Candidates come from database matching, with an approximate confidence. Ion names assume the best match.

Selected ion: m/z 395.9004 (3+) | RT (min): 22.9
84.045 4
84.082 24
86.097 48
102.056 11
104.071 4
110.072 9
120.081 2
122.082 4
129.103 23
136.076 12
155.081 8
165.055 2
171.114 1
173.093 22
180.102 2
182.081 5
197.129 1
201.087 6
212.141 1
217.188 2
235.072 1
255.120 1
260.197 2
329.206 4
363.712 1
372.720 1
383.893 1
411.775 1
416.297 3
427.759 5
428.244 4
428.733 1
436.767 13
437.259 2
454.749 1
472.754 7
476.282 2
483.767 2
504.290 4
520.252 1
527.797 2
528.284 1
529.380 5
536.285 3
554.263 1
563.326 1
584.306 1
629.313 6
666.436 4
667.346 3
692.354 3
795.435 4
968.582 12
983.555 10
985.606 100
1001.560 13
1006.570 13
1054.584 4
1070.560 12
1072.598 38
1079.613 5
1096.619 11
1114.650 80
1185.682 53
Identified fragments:
y2 260.20
y3 416.30
y4 529.38
y5 666.44
y6^2 411.78
y7 985.61
y7^3 329.21
y8 1114.65
b2 201.09
b4 520.25
b8 1054.58
b8^2 527.80
y7-17 968.58
y8-18 1096.62
b7-18^2 454.75
a2 173.09
precursor 1185.68
imm E-18 84.05
imm K-17 84.08
imm L/I 86.10
imm E 102.06
imm H 110.07
imm Y 136.08
Candidates:
- AEYRHLRKL (prob. 99%)
Theoretical neutral mass: 1184.6778 Da; Intensity explained: 66%; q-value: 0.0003; Protein match: Coiled-coil domain-containing protein 22 (CCDC22, O60826); Protein positions: 430-438; Observed mass: 1184.679 Da; Stretches of unproven order: none

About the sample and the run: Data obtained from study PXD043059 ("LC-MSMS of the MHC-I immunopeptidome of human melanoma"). The specimen is from Homo sapiens. Sample conditions: extract: MHC class I immunoprecipitated peptides. No digest: the peptides were measured without adding a protease. Note that the instrument was orbitrap.